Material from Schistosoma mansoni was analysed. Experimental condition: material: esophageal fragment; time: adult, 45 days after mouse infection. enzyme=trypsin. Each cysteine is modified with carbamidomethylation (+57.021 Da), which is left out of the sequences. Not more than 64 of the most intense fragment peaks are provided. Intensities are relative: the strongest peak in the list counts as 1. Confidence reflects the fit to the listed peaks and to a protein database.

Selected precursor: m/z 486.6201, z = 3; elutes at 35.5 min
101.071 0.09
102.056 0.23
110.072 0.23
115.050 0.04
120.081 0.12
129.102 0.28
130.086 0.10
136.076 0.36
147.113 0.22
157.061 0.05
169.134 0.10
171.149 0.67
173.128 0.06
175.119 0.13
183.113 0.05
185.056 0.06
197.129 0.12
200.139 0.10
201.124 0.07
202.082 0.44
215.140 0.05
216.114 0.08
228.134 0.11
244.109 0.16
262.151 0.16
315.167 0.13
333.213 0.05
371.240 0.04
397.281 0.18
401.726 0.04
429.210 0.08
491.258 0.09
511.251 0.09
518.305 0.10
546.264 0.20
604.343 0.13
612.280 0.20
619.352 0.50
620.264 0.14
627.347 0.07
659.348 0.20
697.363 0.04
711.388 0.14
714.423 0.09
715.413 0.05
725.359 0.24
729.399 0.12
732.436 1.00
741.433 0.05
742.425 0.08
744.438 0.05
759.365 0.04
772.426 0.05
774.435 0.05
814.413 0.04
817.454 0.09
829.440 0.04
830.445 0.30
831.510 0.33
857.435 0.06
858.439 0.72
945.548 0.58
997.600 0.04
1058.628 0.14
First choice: VVSNLNVLTNTRK (confidence 99%)
Mods: none
Theoretical neutral mass: 1456.8362 Da
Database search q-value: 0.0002
Residues whose order the peaks leave open: V1-N4, N10-R12
Interpreted peaks:
mz,ion
129.102,y1-18
130.086,y1-17
147.113,y1
171.149,a2
315.167,int(SNL)
429.210,int(SNLN)
518.305,y4
619.352,y5
627.347,b6
714.423,y6-18
715.413,y6-17
732.436,y6
831.510,y7
945.548,y8
1058.628,y9